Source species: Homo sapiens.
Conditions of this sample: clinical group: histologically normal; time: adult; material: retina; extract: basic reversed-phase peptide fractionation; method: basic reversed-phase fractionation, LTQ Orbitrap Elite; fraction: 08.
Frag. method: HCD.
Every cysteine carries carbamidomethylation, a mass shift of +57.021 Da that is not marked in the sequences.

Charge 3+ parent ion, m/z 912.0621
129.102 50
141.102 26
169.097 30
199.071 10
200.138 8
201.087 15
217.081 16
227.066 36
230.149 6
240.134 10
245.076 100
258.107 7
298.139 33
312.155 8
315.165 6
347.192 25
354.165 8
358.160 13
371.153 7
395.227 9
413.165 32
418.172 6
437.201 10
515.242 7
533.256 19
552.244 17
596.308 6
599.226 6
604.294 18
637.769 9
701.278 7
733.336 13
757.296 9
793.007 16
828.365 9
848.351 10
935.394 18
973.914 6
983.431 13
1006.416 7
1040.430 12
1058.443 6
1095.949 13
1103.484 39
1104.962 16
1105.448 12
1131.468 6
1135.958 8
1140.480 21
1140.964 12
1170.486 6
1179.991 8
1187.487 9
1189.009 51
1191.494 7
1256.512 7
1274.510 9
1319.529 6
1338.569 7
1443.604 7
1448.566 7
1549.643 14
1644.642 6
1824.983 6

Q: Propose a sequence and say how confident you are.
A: EDLPAEN(+0.98)GETKTEESPASDEAGEKEA (confident)

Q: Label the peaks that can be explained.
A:
347.192 → y3
533.256 → y5
604.294 → y6
733.336 → y7
848.351 → y8
935.394 → y9
1103.484 → y11
552.244 → y11^2
1549.643 → y15
1104.962 → y21^2
1140.480 → y22^2
1189.009 → y23^2
793.007 → y23^3
245.076 → b2
358.160 → b3
201.087 → y2-H2O
515.242 → y5-H2O
973.914 → y19-H2O^2
1095.949 → y21-H2O^2
1131.468 → y22-H2O^2
1179.991 → y23-H2O^2
227.066 → b2-H2O
437.201 → b4-H2O
217.081 → a2
141.102 → PA-CO internal
169.097 → PA internal
230.149 → TK internal
258.107 → EAG internal
298.139 → PAE internal
315.165 → GEK internal
371.153 → PASD internal
413.165 → PAEN(+0.98) internal
599.226 → PAEN(+0.98)GE internal